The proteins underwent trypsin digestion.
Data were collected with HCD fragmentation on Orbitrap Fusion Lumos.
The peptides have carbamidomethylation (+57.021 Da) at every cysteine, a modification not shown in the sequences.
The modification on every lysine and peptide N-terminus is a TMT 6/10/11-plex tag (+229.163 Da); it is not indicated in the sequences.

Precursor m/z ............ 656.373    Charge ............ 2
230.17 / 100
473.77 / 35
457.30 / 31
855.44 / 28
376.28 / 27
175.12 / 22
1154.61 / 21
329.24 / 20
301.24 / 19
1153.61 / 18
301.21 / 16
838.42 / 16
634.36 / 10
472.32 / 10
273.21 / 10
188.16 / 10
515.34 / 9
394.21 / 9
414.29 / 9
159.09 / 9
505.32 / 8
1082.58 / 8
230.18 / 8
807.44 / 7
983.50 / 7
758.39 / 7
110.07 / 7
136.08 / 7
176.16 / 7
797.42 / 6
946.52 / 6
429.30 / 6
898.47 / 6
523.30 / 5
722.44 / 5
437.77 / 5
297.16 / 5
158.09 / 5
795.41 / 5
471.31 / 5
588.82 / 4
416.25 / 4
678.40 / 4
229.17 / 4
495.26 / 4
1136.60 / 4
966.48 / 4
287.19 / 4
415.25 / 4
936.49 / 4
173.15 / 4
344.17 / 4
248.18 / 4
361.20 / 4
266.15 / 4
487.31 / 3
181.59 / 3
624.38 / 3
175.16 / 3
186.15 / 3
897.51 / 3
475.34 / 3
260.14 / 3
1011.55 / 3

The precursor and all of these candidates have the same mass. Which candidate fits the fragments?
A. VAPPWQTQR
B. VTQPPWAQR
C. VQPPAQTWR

Final answer: C, VQPPAQTWR. Matching the b and y ions to the spectrum gives 3 for A, 3 for B and 8 for C.

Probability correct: 99%
Peak labels: y1-NH3 = 158.09; imm(W) = 159.09; y1 = 175.12; whole tag = 230.17; int(PPA) = 266.15; int(PAQ) = 297.16; a1 = 301.24; b1 = 329.24; y2-NH3 = 344.17; y2 = 361.20; int(QPPA) = 394.21; a2 = 429.30; b2 = 457.30; int(PPAQT) = 495.26; b5 = 722.44; y6 = 758.39; y7-NH3 = 838.42; y7 = 855.44; y8-NH3 = 966.48; y8 = 983.50
Apparently also in the isolation window: ALTYEEK/2 at m/z 656.38, with y1 = 376.28; b2 = 414.29; y2 = 505.32; b3 = 515.34; y3 = 634.36; b4 = 678.40; y4 = 797.42; b5 = 807.44; y5 = 898.47; b6 = 936.49; y6 = 1011.55